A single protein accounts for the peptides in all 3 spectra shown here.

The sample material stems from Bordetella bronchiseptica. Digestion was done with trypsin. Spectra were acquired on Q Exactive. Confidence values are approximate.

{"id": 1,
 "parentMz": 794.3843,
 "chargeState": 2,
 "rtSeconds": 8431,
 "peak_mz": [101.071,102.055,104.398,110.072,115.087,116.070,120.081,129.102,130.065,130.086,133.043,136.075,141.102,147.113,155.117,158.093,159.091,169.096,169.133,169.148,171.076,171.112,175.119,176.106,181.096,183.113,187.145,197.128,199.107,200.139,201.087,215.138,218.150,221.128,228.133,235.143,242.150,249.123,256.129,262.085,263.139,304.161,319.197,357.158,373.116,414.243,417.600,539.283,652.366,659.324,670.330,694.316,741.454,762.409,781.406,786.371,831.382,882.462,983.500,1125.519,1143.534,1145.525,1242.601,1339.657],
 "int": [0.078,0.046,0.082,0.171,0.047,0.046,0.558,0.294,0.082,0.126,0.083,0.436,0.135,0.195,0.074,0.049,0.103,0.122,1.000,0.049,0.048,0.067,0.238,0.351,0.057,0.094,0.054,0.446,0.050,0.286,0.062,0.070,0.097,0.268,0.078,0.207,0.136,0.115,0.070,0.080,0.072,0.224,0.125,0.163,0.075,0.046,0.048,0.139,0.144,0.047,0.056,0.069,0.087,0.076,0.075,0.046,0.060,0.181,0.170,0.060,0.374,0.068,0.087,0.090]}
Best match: FTPVC[+57.0215]TTELGYTAK - near certain, 99%
Peak labels:
147.11 → y1
218.15 → y2
319.20 → y3
539.28 → y5
652.37 → y6
781.41 → y7
882.46 → y8
983.50 → y9
1143.53 → y10
1242.60 → y11
1339.66 → y12
670.33 → y12++
249.12 → b2
129.10 → y1-H2O
130.09 → y1-NH3
200.14 → y2-H2O
1125.52 → y10-H2O
221.13 → a2
357.16 → internal PVC[+57.0215]
102.06 → immonium E
120.08 → immonium F
133.04 → immonium C(cam)
136.08 → immonium Y

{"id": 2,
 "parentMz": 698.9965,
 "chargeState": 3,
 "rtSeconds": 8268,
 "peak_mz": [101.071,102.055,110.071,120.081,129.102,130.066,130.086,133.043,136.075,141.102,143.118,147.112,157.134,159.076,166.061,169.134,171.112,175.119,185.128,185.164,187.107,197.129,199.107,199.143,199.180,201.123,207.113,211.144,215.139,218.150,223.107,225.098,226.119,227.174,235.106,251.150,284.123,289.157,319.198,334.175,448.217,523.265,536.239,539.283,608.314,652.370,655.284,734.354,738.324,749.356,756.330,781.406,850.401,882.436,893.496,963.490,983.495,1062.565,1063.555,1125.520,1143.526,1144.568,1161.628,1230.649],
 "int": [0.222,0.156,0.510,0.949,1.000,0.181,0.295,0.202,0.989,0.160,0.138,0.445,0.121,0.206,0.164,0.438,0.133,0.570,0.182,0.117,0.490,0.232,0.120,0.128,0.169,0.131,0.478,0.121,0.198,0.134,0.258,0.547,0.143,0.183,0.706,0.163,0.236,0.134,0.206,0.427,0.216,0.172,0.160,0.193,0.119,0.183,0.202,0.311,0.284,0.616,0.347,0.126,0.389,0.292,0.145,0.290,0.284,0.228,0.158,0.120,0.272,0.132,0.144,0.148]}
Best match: SHPADFTPVC[+57.0215]TTELGYTAK - near certain, 99%
Peak labels:
147.11 → y1
218.15 → y2
319.20 → y3
539.28 → y5
652.37 → y6
781.41 → y7
983.50 → y9
1143.53 → y10
225.10 → b2
655.28 → b6
756.33 → b7
129.10 → y1-H2O
130.09 → y1-NH3
201.12 → y2-NH3
1125.52 → y10-H2O
738.32 → b7-H2O
284.12 → internal PAD
334.18 → internal LGY
102.06 → immonium E
110.07 → immonium H
120.08 → immonium F
133.04 → immonium C(cam)
136.08 → immonium Y

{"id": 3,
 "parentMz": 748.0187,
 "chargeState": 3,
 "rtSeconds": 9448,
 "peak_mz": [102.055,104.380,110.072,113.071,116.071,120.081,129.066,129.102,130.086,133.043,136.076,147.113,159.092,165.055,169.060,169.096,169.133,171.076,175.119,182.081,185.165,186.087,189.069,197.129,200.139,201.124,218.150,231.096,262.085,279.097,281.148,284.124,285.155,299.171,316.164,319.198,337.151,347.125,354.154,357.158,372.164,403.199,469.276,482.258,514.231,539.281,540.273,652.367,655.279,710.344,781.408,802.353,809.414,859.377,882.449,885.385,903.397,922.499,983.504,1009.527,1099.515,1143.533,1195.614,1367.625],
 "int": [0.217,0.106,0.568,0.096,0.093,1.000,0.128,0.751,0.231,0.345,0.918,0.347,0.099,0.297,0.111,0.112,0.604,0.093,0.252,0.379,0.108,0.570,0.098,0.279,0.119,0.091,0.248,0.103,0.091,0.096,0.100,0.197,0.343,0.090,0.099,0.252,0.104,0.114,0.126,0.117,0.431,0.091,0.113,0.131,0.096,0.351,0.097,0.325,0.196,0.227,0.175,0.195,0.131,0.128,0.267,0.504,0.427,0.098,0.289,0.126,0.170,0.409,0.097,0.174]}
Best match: FSHPADFTPVC[+57.0215]TTELGYTAK - near certain, 99%
Peak labels:
147.11 → y1
218.15 → y2
319.20 → y3
482.26 → y4
539.28 → y5
652.37 → y6
781.41 → y7
882.45 → y8
983.50 → y9
1143.53 → y10
372.16 → b3
655.28 → b6
802.35 → b7
903.40 → b8
1099.52 → b10
129.10 → y1-H2O
130.09 → y1-NH3
200.14 → y2-H2O
201.12 → y2-NH3
354.15 → b3-H2O
885.39 → b8-H2O
169.10 → internal PA
169.13 → internal PV-CO
197.13 → internal PV
231.10 → internal TE
262.09 → internal C[+57.0215]T
284.12 → internal PAD
357.16 → internal PVC[+57.0215]
102.06 → immonium E
110.07 → immonium H
120.08 → immonium F
133.04 → immonium C(cam)
136.08 → immonium Y

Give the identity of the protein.
Redoxin (L490_3308, A0ABR4RAP8).

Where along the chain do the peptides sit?
FSHPADFTPVCTTELGYTAK (36-55), SHPADFTPVCTTELGYTAK (37-55), FTPVCTTELGYTAK (42-55).

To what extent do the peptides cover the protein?
Out of 213 residues, 20; that is 9%.